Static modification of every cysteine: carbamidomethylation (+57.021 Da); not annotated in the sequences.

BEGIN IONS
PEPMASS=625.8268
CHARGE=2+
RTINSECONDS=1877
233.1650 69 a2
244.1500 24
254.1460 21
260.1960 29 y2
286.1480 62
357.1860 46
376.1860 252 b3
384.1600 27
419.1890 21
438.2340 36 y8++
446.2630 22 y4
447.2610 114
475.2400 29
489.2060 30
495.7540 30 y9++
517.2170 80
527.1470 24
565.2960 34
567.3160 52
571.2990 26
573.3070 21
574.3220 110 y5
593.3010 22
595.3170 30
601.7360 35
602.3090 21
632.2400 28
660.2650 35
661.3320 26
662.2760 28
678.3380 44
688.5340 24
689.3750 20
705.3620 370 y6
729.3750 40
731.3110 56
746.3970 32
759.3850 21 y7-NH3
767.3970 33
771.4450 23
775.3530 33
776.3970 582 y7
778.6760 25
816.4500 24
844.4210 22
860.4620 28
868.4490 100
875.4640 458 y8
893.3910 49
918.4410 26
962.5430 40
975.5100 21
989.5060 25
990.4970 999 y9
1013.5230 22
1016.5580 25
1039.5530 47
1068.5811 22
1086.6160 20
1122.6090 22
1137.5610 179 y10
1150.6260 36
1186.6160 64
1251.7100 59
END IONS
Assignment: LFDVAMQDAIK
Confidence: 0.99
Alternatives: none
PTMs: none
Precursor error: +1.1 ppm
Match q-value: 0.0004
Precursor neutral mass: 1249.639 Da
Stretches of unproven order: D8-A9, I10-K11

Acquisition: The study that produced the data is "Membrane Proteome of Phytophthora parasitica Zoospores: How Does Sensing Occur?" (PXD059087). Organism of origin: Phytophthora nicotianae. Recorded for this sample: material: zoospore flagella membrane fraction; time: zoospore stage; medium: V8 liquid medium, then 2% water agar for 7 days, zoospores released in water; extract: membrane-enriched (Mem-PER), SDS-PAGE gel band in-gel tryptic digest. Digestion protease: trypsin. Mass spectrometer used: timsTOF Pro.